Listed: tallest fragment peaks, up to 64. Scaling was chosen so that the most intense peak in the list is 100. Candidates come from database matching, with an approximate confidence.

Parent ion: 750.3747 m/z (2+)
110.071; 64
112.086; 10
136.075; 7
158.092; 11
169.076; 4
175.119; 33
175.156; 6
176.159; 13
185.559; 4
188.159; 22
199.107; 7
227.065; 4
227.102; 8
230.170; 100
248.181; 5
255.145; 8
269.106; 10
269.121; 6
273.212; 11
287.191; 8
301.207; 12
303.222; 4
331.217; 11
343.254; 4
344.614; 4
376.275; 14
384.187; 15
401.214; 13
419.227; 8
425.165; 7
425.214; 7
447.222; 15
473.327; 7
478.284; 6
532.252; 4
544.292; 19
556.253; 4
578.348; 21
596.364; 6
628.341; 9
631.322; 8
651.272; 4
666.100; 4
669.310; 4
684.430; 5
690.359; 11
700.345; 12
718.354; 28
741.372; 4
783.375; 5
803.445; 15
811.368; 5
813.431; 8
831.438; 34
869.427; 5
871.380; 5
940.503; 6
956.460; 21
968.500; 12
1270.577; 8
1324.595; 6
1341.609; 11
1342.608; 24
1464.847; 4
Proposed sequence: [+229.1629]-AQDSSLHMPER 99%
Modifications: a TMT 6/10/11-plex tag on the N-terminus; Molecular formula: C59[13C]4H103N18[15N]O21S; Precursor mass error: -3.5 ppm; Explained intensity: 64%; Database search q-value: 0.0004; Protein: Myb-binding protein 1A (MYBBP1A, Q9BQG0); Protein's organism: Homo sapiens; Stretches of unproven order: Q2-D3, P9-E10
Marked peaks: {"Imm-H": 110.071, "Imm-R-NH3": 112.086, "y1-NH3+": 158.092, "y1+": 175.119, "PE-CO internal": 199.107, "PE internal": 227.102, "tag ion": 230.170, "HM internal": 269.106, "a1+": 273.212, "b1+": 301.207, "y3-NH3+": 384.187, "y3+": 401.214, "SSLH internal": 425.214, "y4+": 532.252, "b3+": 544.292, "b4+": 631.322, "y5+": 669.310, "a5+": 690.359, "b5-H2O+": 700.345, "b5+": 718.354, "precursor-H2O++": 741.372, "a6+": 803.445, "b6-H2O+": 813.431, "b6+": 831.438, "y7+": 869.427, "a7+": 940.503, "y8+": 956.460, "b7+": 968.500}

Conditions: The sample was sourced from Homo sapiens. Experimental condition: strain: KKU-213; material: biliary tract cancer cells; extract: whole proteome. Proteins were proteolysed with trypsin. Acquisition instrument: Q Exactive.